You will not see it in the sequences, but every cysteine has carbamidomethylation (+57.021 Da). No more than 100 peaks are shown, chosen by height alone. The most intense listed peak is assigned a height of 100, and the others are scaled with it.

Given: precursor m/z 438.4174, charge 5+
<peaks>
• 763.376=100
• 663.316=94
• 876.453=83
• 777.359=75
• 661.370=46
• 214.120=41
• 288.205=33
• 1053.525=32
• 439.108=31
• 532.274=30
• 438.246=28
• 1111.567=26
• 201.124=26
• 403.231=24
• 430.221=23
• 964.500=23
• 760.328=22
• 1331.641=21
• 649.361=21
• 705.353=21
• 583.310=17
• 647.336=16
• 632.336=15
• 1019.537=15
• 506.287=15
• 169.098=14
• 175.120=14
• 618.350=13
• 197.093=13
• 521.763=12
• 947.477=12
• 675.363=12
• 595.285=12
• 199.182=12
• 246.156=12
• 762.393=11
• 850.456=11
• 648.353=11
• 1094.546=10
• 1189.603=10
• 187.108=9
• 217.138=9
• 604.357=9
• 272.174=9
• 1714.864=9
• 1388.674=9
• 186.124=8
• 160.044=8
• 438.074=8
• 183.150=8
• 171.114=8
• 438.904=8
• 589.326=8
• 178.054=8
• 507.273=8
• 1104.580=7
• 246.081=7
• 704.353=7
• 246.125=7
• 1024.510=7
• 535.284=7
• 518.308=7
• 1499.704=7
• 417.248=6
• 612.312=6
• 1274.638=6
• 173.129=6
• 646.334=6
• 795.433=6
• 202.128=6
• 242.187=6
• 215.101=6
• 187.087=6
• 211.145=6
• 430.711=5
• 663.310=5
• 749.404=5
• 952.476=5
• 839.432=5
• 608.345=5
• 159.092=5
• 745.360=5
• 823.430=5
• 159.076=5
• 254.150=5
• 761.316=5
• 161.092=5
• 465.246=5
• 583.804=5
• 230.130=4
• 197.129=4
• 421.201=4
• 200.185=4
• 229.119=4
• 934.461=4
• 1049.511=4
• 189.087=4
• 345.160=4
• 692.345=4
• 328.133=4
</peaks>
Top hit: LKNWEEGGYFNTDKPHPR (prob. 0.90)
Modified residues: none; Molecular formula: C99H142N28O29; Monoisotopic mass: 2187.0498 Da; Precursor error: +0.4 ppm; Explained intensity: 13%; Cleavages seen: 11 of 17; From protein: Fatty acid CoA ligase Acsl3 (ACSL3, O95573); Location: 508-525; Precursor neutral mass: 2187.051 Da
Peaks accounted for:
m/z 159.092: imm. W
m/z 175.120: y1
m/z 242.187: b2
m/z 272.174: y2
m/z 506.287: y4
m/z 749.404: y6
m/z 850.456: y7
m/z 947.477: y8-NH3
m/z 964.500: y8
m/z 1094.546: y9-NH3
m/z 1111.567: y9
m/z 1274.638: y10
m/z 1331.641: y11
m/z 1388.674: y12
m/z 1499.704: y13-H2O

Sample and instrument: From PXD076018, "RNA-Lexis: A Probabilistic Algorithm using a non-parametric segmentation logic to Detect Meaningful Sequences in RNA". Organism: Homo sapiens. Proteolysis was carried out with trypsin. Instrument | Orbitrap Exploris 480. Note that fragments of known charge are reported as if singly charged.